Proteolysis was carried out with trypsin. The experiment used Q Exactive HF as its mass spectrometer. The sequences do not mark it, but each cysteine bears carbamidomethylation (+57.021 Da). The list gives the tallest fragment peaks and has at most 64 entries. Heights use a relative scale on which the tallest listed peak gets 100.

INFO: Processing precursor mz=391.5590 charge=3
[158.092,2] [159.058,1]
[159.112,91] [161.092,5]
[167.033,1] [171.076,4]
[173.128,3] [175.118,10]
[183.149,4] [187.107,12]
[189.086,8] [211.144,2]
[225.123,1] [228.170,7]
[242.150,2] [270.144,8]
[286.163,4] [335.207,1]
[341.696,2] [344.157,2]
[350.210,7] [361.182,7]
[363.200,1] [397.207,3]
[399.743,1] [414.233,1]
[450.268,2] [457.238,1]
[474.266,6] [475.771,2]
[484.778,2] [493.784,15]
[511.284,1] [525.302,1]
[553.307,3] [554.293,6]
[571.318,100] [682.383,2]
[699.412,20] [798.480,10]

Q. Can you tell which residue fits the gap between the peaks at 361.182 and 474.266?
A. Gap 113.084: leucine or isoleucine (L/I), residue mass 113.084.

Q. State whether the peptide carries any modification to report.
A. None.

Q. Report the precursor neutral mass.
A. 1171.655 Da, obtained as 3 × (m/z − 1.00728).

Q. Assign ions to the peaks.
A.
* 158.092 = y1-NH3
* 159.112 = a2
* 161.092 = int. ST-CO
* 171.076 = int. ST-H2O
* 175.118 = y1
* 183.149 = int. PL-CO
* 187.107 = b2
* 189.086 = int. ST
* 211.144 = int. PL
* 228.170 = int. VK
* 286.163 = y5^2
* 344.157 = y3-NH3
* 361.182 = y3
* 397.207 = int. PLGE
* 399.743 = y7^2
* 450.268 = y8^2
* 457.238 = y4-NH3
* 474.266 = y4
* 484.778 = y9-H2O^2
* 493.784 = y9^2
* 553.307 = y5-H2O
* 554.293 = y5-NH3
* 571.318 = y5
* 798.480 = y7

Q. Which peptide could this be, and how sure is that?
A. SVSTVKPLGER
Assignment confidence: confident

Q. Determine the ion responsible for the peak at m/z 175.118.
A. m/z 175.118 is y1: the last residue (R), charge 1+.

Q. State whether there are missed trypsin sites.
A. Missed cleavages: none.

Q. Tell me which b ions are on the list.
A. b2.

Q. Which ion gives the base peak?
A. Peak m/z 571.318 -> y5: the last 5 residues (PLGER), charge 1+.